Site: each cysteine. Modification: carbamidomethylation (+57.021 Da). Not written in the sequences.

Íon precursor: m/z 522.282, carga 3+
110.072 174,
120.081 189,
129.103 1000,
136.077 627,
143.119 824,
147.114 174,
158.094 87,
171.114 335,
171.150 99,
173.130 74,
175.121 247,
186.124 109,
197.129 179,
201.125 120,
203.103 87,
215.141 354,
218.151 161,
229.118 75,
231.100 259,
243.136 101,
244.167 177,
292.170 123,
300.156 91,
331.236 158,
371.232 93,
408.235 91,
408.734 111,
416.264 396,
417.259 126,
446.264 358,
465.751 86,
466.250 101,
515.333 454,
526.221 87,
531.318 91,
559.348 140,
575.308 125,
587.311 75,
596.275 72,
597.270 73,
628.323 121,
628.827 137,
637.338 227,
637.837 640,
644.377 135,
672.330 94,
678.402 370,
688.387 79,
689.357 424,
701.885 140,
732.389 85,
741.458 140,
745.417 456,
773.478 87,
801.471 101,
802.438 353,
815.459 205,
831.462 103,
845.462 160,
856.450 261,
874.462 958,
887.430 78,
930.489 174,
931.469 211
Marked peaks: 175.121 y1; 416.264 y4; 515.333 y5; 678.402 y6; 815.459 y7; 408.235 y7^2+; 930.489 y8; 465.751 y8^2+; 637.338 y11^2+; 292.170 b2; 887.430 b7; 158.094 y1-NH3; 628.323 y11-H2O^2+; 628.827 y11-NH3^2+; 110.072 H immonium; 136.077 Y immonium; 466.250 y8^2+ 13C
Matches:
1. YKTQ(deam)IDHYVGIAR	95%
Modified residues: deamidation on Q4
Elemental formula: C71H109N19O21
Theoretical neutral mass: 1563.8045 Da
Protein: Reticulon-3 (RTN3, O95197)
Organism: Homo sapiens
Measured neutral mass: 1563.824 Da
Order not fixed by the main ion series: Y1-K2, T3-I5, G10-A12

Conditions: Source organism: Homo sapiens. The sample: strain: RKO; material: cell lysate; health: colorectal cancer; treatment: glyceraldehyde 3-phosphate. Protease used: trypsin. The instrument in this experiment was Orbitrap Fusion Lumos; ions were fragmented by HCD.